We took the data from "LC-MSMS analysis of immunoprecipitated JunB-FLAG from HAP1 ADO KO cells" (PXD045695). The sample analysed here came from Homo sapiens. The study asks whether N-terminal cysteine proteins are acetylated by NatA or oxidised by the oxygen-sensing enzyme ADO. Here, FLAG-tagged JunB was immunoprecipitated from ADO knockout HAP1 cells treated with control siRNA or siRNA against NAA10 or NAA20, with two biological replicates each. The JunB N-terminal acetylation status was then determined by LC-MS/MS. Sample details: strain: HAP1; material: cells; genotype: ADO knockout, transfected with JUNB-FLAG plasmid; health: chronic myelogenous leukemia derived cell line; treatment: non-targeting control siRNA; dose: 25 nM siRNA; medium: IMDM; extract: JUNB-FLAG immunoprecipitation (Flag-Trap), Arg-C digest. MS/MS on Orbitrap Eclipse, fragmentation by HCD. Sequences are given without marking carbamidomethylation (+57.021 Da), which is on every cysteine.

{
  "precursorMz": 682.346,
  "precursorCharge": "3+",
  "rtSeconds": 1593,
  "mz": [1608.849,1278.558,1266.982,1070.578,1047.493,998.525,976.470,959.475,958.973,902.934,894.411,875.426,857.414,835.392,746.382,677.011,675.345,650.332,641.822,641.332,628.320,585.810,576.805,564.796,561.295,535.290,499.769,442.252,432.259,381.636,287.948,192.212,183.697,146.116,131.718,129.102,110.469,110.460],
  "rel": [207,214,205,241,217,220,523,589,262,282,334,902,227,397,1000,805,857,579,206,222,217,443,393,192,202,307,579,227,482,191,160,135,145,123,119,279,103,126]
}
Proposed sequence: KLQRELDDATEANEGLSR
ID confidence: firm, 99%
Could also be: none
Modified residues: none
Matched intensity: 64%
Bond coverage: 9 of 17
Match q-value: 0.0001
Source protein: Myosin-10 (MYH10, P35580)
Residues: 1902-1919
Species: Homo sapiens
Observed mass: 2044.016 Da
Interpreted peaks: 432.259 -> y4, 442.252 -> b7²⁺, 499.769 -> b8²⁺, 535.290 -> b9²⁺, 561.295 -> y5, 576.805 -> b10-H2O²⁺, 585.810 -> b10²⁺, 641.332 -> b11-H2O²⁺, 641.822 -> b11-NH3²⁺, 650.332 -> b11²⁺, 675.345 -> y6, 746.382 -> y7, 857.414 -> y8-H2O, 875.426 -> y8, 958.973 -> y17²⁺, 959.475 -> y17²⁺ 13C, 976.470 -> y9, 998.525 -> b8